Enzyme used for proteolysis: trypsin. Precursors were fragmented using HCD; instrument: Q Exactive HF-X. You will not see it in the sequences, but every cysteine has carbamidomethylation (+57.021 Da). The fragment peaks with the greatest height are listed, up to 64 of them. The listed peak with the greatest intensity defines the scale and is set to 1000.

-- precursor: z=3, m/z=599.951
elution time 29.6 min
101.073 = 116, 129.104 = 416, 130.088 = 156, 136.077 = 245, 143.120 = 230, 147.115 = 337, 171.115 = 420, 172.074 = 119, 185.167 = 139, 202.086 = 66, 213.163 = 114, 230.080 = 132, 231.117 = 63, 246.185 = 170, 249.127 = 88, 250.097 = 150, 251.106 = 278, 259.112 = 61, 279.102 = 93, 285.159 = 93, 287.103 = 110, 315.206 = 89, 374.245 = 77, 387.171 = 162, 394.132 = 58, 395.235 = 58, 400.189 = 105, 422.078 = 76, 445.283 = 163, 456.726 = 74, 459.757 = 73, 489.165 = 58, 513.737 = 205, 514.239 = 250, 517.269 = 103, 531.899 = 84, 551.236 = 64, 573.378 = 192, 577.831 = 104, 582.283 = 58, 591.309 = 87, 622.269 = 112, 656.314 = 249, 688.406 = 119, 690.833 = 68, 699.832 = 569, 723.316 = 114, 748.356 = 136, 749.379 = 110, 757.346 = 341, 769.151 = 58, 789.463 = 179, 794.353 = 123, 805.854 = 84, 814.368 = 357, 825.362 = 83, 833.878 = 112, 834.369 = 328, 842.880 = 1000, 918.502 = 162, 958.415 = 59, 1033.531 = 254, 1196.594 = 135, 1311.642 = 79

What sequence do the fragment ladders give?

The uncharged mass of the precursor at m/z 599.951 (3+) is 1796.831 Da.

y-ion ladder, read starting at the C-terminus, from H2O plus a proton (19.018):
y1 147.115: +128.097 = K
y2 246.185: +99.070 = V
y3 374.245: +128.060 = Q
y4 445.283: +71.038 = A
y5 573.378: +128.095 = K
y6 688.406: +115.028 = D
y7 789.463: +101.057 = T
y8 918.502: +129.039 = E
y9 1033.531: +115.029 = D
y10 1196.594: +163.063 = Y
Intact peptide (MH+) less the final y ion: 601.24 = residues left unassigned

b-ion series, N-terminus onward, starting at 1.007 (a proton):
b2 171.115: +170.108 = a gap that fits A + V, or G + L/I (order open)
b3 285.159: +114.044 = N
b4 400.189: +115.030 = D

Between the cleavages of b 400.189 and y 1196.594, by the precursor mass: 202.06 = a gap that fits A + M, or D + S (order open)

So far the sequence reads [170.108]ND[202.06]YDETDKAQVK, with masses in place of the unread parts.

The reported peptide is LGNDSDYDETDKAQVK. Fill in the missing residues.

170.108: LG, 170.106 by calculation
202.06: SD, 202.059 by calculation
Its calculated mass is 1796.806 Da, and the precursor gives 1796.831.

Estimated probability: 99%
Marked peaks: y1 at 147.12 | y2 at 246.19 | y3 at 374.25 | y4 at 445.28 | y5 at 573.38 | y6 at 688.41 | y7 at 789.46 | y7++ at 395.24 | y8 at 918.50 | y8++ at 459.76 | y9 at 1033.53 | y9++ at 517.27 | y10 at 1196.59 | y11++ at 656.31 | y12++ at 699.83 | y13++ at 757.35 | y14++ at 814.37 | y15++ at 842.88 | b2 at 171.12 | b3 at 285.16 | b4 at 400.19 | y1-H2O at 129.10 | y1-NH3 at 130.09 | y12-H2O++ at 690.83 | y14-NH3++ at 805.85 | y15-H2O++ at 833.88 | y15-NH3++ at 834.37 | a2 at 143.12 | internal-GN at 172.07 | internal-ND-CO at 202.09 | internal-ND at 230.08 | internal-DY-CO at 251.11 | internal-DY at 279.10 | internal-GND at 287.10 | internal-DYD at 394.13 | Q immonium at 101.07 | Y immonium at 136.08